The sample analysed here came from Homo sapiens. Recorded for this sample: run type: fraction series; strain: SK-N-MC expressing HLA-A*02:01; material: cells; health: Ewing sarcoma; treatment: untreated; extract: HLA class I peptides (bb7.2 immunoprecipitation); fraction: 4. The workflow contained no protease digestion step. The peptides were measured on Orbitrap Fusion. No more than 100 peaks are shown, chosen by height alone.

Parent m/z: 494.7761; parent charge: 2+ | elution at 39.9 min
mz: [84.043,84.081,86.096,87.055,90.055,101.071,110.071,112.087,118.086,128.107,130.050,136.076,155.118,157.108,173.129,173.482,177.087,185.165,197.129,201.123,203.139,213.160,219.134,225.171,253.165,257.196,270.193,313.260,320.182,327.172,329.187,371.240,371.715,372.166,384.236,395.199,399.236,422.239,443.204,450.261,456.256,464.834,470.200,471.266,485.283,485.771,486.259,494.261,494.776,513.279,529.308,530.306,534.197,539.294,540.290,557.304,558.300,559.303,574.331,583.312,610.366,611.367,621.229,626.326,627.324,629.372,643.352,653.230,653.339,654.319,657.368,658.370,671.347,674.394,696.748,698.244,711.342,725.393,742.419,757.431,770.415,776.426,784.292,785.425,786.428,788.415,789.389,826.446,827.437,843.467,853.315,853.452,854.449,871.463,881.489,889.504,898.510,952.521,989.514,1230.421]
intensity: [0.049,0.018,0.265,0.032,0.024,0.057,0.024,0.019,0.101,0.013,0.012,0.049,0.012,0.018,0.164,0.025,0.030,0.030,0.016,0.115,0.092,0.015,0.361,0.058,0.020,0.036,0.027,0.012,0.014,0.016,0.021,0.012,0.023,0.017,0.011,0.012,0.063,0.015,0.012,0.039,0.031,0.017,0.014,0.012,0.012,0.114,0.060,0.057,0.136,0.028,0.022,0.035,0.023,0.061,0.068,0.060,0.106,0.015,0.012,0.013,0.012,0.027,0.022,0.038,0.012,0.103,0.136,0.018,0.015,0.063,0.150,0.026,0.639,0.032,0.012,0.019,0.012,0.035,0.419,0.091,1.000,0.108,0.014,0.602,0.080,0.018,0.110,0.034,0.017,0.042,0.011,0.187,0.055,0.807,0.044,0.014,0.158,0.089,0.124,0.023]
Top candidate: RLEGTNVTV
Assignment confidence: 99%
Lower-ranked matches: none
Mods: none
Formula: C41H73N13O15
Calculated mass: 987.5349 Da
Precursor error: +2.8 ppm
Intensity explained: 60%
Bonds covered: 7 of 8
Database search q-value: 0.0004
Species: Homo sapiens
Precursor neutral mass: 987.538 Da
Labelled peaks: 84.043 -> imm. E-H2O | 86.096 -> imm. L/I | 87.055 -> imm. N | 112.087 -> imm. R-NH3 | 118.086 -> y1 | 201.123 -> y2-H2O | 219.134 -> y2 | 253.165 -> b2-NH3 | 270.193 -> b2 | 327.172 -> b6-H2O(2+) | 371.240 -> a3 | 399.236 -> b3 | 456.256 -> b4 | 485.771 -> parent-H2O(2+) | 486.259 -> parent-NH3(2+) | 494.776 -> parent(2+) | 529.308 -> a5 | 539.294 -> b5-H2O | 557.304 -> b5 | 643.352 -> a6 | 653.339 -> b6-H2O | 654.319 -> b6-NH3 | 671.347 -> b6 | 742.419 -> a7 | 770.415 -> b7 | 843.467 -> a8 | 853.452 -> b8-H2O | 854.449 -> b8-H2O iso1 | 871.463 -> b8